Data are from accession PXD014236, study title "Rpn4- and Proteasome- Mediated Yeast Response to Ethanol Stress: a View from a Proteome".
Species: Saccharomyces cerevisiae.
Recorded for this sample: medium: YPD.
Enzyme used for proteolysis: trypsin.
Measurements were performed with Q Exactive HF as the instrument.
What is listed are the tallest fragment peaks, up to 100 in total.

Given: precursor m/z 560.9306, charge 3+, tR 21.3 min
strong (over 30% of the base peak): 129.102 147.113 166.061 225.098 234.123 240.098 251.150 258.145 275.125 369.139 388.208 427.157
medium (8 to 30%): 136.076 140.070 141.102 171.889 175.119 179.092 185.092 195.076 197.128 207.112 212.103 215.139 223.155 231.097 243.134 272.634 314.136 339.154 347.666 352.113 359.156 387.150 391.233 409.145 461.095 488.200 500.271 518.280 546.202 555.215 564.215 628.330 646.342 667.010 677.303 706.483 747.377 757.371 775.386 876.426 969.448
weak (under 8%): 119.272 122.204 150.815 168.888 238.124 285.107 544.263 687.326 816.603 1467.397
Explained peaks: y1 +K = 147.113; y4 +ELE = 518.280; y5 +Q = 646.342; y6 +E = 775.386; y7 +T = 876.426; b2 +LH = 251.150; b3 +H = 388.208; b4²⁺ +S = 238.124; b6 +SD = 677.303; b6²⁺ = 339.154; y1-H2O = 129.102; y2-H2O = 258.145; y4-H2O = 500.271; y5-H2O = 628.330; y6-H2O = 757.371; b5-H2O = 544.263; b5-H2O²⁺ = 272.634; a2 = 223.155; int(QTE) = 359.156; int(EQE-H2O) = 369.139; int(EQE) = 387.150; int(HSSD) = 427.157; int(TEQE) = 488.200
Putative IDs:
1) LHHSSDQTEQELEK, firm
Elemental formula: C69H109N21O28; Precursor mass error: -3.0 ppm; Explained intensity: 52%; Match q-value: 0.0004; Protein match: Phosphatidylinositol transfer protein CSR1 (CSR1, Q06705); Location: 188-201; Neutral mass: 1679.770 Da; Residues the ladder does not order: L1-H2, S5-D6, E11-E13